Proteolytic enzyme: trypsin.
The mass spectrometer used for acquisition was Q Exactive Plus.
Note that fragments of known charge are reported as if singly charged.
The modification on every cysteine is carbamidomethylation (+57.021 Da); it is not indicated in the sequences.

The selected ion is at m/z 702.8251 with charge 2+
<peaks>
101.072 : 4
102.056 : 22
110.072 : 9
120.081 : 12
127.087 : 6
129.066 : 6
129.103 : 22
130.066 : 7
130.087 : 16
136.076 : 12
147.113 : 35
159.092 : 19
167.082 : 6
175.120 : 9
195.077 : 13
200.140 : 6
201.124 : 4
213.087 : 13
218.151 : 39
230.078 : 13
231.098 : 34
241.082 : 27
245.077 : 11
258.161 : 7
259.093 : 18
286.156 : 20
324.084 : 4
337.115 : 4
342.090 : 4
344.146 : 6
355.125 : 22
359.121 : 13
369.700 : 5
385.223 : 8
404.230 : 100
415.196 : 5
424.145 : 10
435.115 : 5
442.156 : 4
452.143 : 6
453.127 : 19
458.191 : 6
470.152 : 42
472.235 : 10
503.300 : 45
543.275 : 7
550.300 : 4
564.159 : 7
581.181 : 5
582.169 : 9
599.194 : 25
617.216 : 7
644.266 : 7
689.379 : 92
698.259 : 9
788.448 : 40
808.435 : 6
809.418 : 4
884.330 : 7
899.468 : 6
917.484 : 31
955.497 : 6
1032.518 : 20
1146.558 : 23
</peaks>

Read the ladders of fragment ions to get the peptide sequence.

The precursor ion at m/z 702.8251 carries charge 2+, so its neutral mass is 1403.636 Da.

With water plus a proton (19.018) as the starting point, the y ladder from the C-terminus reads:
y1 147.113: +128.095 = K
y2 218.151: +71.038 = A
y3 404.230: +186.079 = W
y4 503.300: +99.070 = V
y5 689.379: +186.079 = W
y6 788.448: +99.069 = V
y7 917.484: +129.036 = E
y8 1032.518: +115.034 = D
y9 1146.558: +114.040 = N
From the final y ion to the full peptide (MH+): 258.08 = tentatively E + E

Putting the steps together: <gap 258.08>NDEVWVWAK. This is not a full sequence.

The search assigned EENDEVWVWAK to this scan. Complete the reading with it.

258.08: EE, 258.085 by calculation
Calculated mass 1403.636 Da; observed 1403.636 Da.

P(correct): 99%
Fragment matches: 404.230 (y3), 689.379 (y5), 503.300 (y4), 470.152 (b4-18), 788.448 (y6), 218.151 (y2), 147.113 (y1), 231.098 (a2), 917.484 (y7), 241.082 (b2-18), 599.194 (b5-18), 1146.558 (y9), 129.103 (y1-18), 102.056 (a1), 355.125 (b3-18), 286.156 (int VW), 1032.518 (y8), 159.092 (imm(W)), 259.093 (b2), 130.087 (y1-17), 230.078 (int ND), 359.121 (int END), 245.077 (int DE), 472.235 (int WVW), 698.259 (b6-18), 385.223 (int VWV), 543.275 (int WVWA), 258.161 (int VW-28), 200.140 (y2-18), 344.146 (int DEV), 458.191 (int NDEV), 415.196 (int EVW), 201.124 (y2-17)